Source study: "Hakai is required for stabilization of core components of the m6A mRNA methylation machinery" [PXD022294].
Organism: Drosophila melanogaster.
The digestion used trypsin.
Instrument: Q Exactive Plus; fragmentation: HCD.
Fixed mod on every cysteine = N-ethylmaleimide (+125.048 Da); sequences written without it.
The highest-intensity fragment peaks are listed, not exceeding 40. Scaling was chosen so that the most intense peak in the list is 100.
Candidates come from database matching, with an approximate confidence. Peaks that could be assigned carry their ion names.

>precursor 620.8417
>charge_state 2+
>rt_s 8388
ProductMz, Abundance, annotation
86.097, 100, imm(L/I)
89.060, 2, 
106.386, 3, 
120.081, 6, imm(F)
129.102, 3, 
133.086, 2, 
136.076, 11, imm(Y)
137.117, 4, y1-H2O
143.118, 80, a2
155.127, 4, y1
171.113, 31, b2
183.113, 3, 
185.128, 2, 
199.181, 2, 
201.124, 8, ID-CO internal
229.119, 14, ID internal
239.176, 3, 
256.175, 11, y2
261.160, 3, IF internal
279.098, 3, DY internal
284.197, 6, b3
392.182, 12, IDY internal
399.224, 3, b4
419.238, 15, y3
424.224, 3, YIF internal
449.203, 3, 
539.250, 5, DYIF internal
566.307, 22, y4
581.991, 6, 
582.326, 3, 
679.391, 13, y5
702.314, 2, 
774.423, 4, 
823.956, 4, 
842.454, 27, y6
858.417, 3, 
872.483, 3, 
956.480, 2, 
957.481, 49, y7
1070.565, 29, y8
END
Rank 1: GIIDYIFYTK[Label:13C(6)15N(2)] - almost certain, 99%
Explained intensity: 90%; Bond coverage: 8 of 9; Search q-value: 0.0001; From protein: poly(A)-specific ribonuclease (twin, Q8IMX1); Species: Drosophila melanogaster; Precursor neutral mass: 1239.669 Da; Order not shown by the fragments: G1-I2